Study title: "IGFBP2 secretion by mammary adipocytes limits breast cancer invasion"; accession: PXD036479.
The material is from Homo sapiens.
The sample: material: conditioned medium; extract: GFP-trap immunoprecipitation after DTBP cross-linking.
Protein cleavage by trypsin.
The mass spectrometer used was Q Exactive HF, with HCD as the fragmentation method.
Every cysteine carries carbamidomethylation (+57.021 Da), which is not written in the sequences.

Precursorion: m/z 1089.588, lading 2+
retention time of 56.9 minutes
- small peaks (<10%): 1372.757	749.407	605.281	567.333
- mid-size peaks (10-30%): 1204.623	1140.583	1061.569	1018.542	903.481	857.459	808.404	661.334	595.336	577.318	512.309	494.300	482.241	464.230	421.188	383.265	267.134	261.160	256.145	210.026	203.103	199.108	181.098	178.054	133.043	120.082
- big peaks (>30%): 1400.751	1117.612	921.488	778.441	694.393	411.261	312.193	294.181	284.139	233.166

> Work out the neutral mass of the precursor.
2177.161 Da, i.e. (m/z − 1.00728) × 2.

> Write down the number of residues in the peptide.
Residues: 19.

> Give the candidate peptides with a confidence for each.
1. FICTTGKLPVPWPTLVTTF (0.99)

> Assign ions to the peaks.
120.08 (F immonium) | 133.04 (C(cam) immonium) | 181.10 (PT-H2O internal) | 199.11 (PT internal) | 203.10 (TT internal) | 233.17 (a2) | 256.15 (PW-CO internal) | 261.16 (b2) | 267.13 (y2) | 284.14 (PW internal) | 294.18 (PVP internal) | 312.19 (PTL internal) | 411.26 (PTLV internal) | 421.19 (b3) | 482.24 (PWPT internal) | 512.31 (PTLVT internal) | 577.32 (PVPWP internal) | 605.28 (b5-H2O) | 694.39 (PWPTLV internal) | 749.41 (b13++) | 778.44 (y7) | 808.40 (b7) | 903.48 (b8-H2O) | 921.49 (b8) | 1018.54 (b9) | 1061.57 (y9) | 1117.61 (b10) | 1372.76 (a12) | 1400.75 (b12)

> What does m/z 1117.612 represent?
The m/z 1117.612 peak is b10, meaning the first 10 residues (FICTTGKLPV), charge 1+.

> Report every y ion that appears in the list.
y2, y7 and y9.

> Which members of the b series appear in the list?
b2, b3, b7, b8, b9, b10, b12 and b13.